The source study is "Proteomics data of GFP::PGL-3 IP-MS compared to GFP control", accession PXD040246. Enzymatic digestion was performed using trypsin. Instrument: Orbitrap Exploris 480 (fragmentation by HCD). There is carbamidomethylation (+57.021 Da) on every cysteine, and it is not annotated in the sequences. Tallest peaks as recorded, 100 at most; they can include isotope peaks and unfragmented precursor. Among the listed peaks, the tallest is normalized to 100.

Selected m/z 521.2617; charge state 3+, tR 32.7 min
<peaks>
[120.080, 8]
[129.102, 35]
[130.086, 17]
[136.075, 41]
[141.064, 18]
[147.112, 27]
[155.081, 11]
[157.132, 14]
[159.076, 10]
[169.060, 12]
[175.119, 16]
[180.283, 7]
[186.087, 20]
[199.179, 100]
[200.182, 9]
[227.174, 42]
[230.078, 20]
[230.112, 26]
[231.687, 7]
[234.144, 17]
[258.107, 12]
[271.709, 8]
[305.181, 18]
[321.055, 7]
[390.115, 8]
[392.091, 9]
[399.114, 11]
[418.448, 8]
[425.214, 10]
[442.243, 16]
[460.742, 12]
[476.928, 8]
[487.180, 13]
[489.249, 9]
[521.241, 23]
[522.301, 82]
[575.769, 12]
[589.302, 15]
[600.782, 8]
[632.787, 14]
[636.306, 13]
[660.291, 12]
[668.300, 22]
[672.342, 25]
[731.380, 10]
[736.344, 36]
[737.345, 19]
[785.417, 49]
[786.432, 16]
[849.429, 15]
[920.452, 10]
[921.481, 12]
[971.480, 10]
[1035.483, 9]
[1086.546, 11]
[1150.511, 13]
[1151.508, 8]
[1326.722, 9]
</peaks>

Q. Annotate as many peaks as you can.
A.
y_1	147.11
y_2	234.14
y_3	305.18
y_4	442.24
y_5	589.30
y_6	736.34
y_7	849.43
y_7^2	425.21
y_8	920.45
y_8^2	460.74
y_9	1035.48
y_10	1150.51
y_10^2	575.77
y_11^2	632.79
y_12^2	668.30
b_2	227.17
y_1-H2O	129.10
y_1-NH3	130.09
y_6-CH4SO	672.34
y_11-CH4SO^2	600.78
y_12-CH4SO^2	636.31
a_2	199.18
internal AS-H2O	141.06
internal AS	159.08
internal AN	186.09
internal ND	230.08
F immonium	120.08
a_2+i	200.18
y_6+i	737.35
y_10+i	1151.51

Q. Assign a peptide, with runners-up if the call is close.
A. LLANDDAIM[Oxidation]FHASK, 0.99